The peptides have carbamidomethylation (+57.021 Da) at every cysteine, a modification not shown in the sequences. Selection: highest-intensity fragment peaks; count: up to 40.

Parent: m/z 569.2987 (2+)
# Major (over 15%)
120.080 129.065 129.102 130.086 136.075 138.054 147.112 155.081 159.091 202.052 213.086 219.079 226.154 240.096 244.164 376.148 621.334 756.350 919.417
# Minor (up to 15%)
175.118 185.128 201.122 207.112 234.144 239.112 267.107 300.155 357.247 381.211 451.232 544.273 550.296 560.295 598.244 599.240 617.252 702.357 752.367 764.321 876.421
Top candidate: QDDKFFLPK (90%)
Mods: none; Share of listed intensity explained: 37%; Backbone bonds with an ion: 3 of 8; From protein: Insulin-degrading enzyme (Ide, Q9JHR7); Residues: 563-571; Taxon: Mus musculus; Measured neutral mass: 1136.583 Da
Ion assignments: 120.080: imm. F, 129.102: y1-18, 130.086: y1-17, 147.112: y1, 226.154: y2-18, 244.164: y2, 357.247: y3, 560.295: precursor-18^2, 617.252: b5-17, 764.321: b6-17, 876.421: b7-18

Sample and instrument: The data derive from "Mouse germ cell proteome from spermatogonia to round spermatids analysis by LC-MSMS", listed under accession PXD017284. The analysed material came from Mus musculus. Experimental condition: material: male germ cells; fraction: fraction 2. Enzyme used for proteolysis: trypsin. The instrument was Q Exactive HF, and the fragmentation method was HCD.